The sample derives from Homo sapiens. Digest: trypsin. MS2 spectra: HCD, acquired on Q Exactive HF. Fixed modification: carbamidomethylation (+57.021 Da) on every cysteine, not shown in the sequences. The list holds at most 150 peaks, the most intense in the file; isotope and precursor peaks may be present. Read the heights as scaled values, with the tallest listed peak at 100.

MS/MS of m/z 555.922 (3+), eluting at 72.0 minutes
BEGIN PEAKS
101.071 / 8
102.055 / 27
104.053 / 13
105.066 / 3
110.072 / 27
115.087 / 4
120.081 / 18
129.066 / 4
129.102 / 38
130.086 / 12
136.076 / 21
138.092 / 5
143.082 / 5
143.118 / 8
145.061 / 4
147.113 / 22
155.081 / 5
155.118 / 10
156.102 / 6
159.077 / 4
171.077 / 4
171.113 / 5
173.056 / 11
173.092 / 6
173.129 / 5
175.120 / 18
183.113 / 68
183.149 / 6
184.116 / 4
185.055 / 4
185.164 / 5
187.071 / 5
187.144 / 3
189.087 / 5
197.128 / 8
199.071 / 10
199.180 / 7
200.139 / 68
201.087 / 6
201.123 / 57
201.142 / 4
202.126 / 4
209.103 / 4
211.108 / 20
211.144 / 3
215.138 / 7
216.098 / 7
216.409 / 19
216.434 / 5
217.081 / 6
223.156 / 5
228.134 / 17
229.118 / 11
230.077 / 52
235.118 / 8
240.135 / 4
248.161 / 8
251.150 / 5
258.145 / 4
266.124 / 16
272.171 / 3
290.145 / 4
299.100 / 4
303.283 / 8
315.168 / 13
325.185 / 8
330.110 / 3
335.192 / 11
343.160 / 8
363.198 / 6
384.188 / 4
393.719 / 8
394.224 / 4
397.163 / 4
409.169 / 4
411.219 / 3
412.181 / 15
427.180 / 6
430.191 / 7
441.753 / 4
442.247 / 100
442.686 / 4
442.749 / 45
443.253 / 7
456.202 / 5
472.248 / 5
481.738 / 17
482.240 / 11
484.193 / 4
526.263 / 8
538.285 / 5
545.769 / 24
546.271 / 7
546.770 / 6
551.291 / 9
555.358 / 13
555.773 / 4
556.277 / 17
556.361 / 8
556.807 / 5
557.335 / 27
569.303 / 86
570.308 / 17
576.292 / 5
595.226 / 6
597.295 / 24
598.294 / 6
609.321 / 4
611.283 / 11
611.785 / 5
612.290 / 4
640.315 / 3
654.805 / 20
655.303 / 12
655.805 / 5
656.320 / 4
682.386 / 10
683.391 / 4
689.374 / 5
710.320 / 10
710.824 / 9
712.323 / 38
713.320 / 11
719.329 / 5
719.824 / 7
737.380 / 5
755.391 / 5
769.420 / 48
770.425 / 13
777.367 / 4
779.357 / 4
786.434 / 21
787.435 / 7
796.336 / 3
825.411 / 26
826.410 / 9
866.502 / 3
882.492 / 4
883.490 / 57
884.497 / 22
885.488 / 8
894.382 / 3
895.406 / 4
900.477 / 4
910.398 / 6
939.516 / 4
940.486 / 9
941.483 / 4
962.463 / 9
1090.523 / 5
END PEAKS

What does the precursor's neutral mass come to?
Neutral mass = 3 × (m/z − 1.00728) = 1664.744 Da.

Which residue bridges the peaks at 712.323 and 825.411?
The peaks are 113.088 apart, matching leucine or isoleucine (L/I) with residue mass 113.084.

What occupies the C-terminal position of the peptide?
Arginine [R].

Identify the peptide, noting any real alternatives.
{"EVESMGAHLN(+0.98)AYSTR": 0.99}

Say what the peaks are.
102.055 (a_1) | 104.053 (immonium M) | 110.072 (immonium H) | 136.076 (immonium Y) | 175.120 (y_1) | 201.123 (a_2) | 202.126 (a_2 isotope) | 211.108 (b_2-H2O) | 229.118 (b_2) | 266.124 (int GAH) | 290.145 (y_5-H2O^2) | 363.198 (y_3) | 397.163 (int MGAH) | 412.181 (b_8-H2O^2) | 427.180 (b_4-H2O) | 481.738 (y_8^2) | 482.240 (y_8^2 isotope) | 526.263 (y_4) | 545.769 (y_10^2) | 546.271 (y_10^2 isotope) | 546.770 (y_10^2 2nd isotope) | 597.295 (y_5) | 598.294 (y_5 isotope) | 611.283 (y_11^2) | 611.785 (y_11^2 isotope) | 612.290 (y_11^2 2nd isotope) | 654.805 (y_12^2) | 655.303 (y_12^2 isotope) | 655.805 (y_12^2 2nd isotope) | 710.320 (y_13-H2O^2) | 710.824 (y_13-H2O^2 isotope) | 712.323 (y_6) | 713.320 (y_6 isotope) | 719.329 (y_13^2) | 719.824 (y_13^2 isotope) | 825.411 (y_7) | 826.410 (y_7 isotope) | 962.463 (y_8) | 1090.523 (y_10)